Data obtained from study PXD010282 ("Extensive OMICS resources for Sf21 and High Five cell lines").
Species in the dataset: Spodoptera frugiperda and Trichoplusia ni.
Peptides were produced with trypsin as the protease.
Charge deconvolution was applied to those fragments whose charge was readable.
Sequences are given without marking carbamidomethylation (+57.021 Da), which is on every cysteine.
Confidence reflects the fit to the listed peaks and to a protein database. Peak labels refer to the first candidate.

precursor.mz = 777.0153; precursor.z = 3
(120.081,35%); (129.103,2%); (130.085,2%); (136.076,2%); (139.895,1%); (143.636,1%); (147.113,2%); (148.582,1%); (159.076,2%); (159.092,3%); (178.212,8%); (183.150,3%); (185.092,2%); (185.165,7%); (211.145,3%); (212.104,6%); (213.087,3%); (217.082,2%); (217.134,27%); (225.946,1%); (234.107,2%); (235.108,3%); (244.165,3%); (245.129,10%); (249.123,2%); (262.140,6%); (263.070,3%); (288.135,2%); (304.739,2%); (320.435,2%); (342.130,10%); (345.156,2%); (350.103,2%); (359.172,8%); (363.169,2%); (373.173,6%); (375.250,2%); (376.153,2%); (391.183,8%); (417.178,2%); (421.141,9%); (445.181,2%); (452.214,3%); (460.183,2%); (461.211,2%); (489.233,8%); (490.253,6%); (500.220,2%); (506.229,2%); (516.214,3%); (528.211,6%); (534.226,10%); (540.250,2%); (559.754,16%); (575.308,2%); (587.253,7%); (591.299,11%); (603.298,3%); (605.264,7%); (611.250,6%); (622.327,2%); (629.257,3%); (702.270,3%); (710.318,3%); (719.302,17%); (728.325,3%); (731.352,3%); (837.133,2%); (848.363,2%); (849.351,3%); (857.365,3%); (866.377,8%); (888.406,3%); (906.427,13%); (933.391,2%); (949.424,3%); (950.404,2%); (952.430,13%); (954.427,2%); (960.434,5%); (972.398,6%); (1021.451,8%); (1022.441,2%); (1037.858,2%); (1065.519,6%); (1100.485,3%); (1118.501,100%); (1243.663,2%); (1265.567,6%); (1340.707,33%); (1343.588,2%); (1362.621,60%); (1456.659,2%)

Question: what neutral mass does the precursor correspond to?
With 1.00728 as the proton mass, (m/z − 1.00728) × 3 = 2328.024 Da.

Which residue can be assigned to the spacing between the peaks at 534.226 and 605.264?
The gap comes to 71.038. The residue that fits is alanine (A), residue mass 71.037.

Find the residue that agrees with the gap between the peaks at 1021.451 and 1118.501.
The gap equals 97.050 and corresponds to proline (P), which has a residue mass of 97.053.

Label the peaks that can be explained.
147.113 (y1), 262.140 (y2), 391.183 (y3), 490.253 (y4), 591.299 (y5), 906.427 (y7), 1021.451 (y8), 1118.501 (y9), 559.754 (y9^2), 1265.567 (y10), 1362.621 (y11), 159.076 (b2), 421.141 (b4), 534.226 (b5), 605.264 (b6), 719.302 (b7), 866.377 (b8), 129.103 (y1-18), 130.085 (y1-17), 373.173 (y3-18), 888.406 (y7-18), 1100.485 (y9-18), 516.214 (b5-18), 587.253 (b6-18), 702.270 (b7-17), 848.363 (b8-18), 849.351 (b8-17), 949.424 (b9-18), 950.404 (b9-17), 506.229 (a5), 185.092 (int PD-28), 213.087 (int PD), 217.134 (int PF-28), 245.129 (int PF), 249.123 (int FT), 263.070 (int M[+15.9949]D), 288.135 (int WT), 342.130 (int PDE), 345.156 (int NFT-18), 350.103 (int SM[+15.9949]D), 363.169 (int NFT), 376.153 (int M[+15.9949]DL), 417.178 (int EWT), 528.211 (int PDEW), 629.257 (int PDEWT), 728.325 (int PDEWTV), 120.081 (Imm-F), 159.092 (Imm-W)

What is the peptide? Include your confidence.
ASM[+15.9949]DLANFTPFPDEWTVEDK
ID confidence: confident

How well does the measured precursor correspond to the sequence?
The expected m/z is 777.0158, making the error -0.7 ppm.

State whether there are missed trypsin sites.
No.

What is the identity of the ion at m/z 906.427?
At m/z 906.427: y7, corresponding to the last 7 residues (EWTVEDK), charge 1+.